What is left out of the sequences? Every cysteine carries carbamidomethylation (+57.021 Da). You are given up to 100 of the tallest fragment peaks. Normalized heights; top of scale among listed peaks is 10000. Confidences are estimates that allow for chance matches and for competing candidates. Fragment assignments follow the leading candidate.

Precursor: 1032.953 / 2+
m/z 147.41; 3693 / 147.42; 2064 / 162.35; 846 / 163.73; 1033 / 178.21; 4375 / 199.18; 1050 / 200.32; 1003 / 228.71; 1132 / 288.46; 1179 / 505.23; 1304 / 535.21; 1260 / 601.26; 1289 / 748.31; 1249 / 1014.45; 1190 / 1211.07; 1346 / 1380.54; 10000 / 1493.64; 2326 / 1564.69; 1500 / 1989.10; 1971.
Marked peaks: 505.23 is y4; 748.31 is y6; 1380.54 is y11; 1493.64 is y12; 1564.69 is y13
Likeliest peptide: ISDANALGLEW[Dioxidation]DNENEDK, probability 35%

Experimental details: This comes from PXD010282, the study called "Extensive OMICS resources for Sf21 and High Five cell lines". Species listed for the study: Spodoptera frugiperda and Trichoplusia ni. Sample details: strain: High Five; material: cells; extract: tryptic peptides, high pH reversed-phase prefractionated; method: MaxQuant Andromeda peak list, HCD FTMS. Enzyme: trypsin. Fragments with a clear isotope pattern were recalculated as singly charged ions.